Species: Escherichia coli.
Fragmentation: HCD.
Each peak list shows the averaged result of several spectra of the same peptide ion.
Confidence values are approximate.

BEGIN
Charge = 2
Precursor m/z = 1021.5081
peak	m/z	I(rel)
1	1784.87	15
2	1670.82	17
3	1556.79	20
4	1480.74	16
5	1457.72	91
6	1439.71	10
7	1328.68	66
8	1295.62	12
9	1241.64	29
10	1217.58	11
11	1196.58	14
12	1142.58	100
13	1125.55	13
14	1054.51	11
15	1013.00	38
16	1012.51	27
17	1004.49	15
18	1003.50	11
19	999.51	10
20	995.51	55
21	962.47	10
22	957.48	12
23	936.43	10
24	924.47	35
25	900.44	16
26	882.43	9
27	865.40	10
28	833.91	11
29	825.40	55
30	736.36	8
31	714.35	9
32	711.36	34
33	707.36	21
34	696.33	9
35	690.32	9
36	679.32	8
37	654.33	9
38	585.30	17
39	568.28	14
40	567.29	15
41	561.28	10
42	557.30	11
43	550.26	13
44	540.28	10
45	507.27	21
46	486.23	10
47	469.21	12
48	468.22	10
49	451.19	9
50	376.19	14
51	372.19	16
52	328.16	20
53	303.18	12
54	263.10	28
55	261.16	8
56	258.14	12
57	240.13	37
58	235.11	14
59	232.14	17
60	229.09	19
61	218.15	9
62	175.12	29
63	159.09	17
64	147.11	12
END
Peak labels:
175.12 y1
232.14 y2
303.18 y3
507.27 y5
654.33 y6
711.36 y7
825.40 y8
924.47 y9
995.51 y10
1142.58 y11
1241.64 y12
1328.68 y13
1457.72 y14
1556.79 y15
1670.82 y16
1784.87 y17
258.14 b2
372.19 b3
486.23 b4
585.30 b5
714.35 b6
900.44 b8
1125.55 y11-NH3
1439.71 y14-H2O
240.13 b2-H2O
468.22 b4-H2O
469.21 b4-NH3
567.29 b5-H2O
568.28 b5-NH3
696.33 b6-H2O
882.43 b8-H2O
557.30 a5
1012.51 precursor-H2O++
1013.00 precursor-NH3++
229.09 NN internal
328.16 NNV internal
Proposed peptides:
#1 EKNNVESVFAVNGFGFAGR | 99%
Modified residues: none
Intensity explained: 73%
Bonds covered: 16 of 18
Taxon: Escherichia coli
Order taken from the database: E1-K2, G15-F16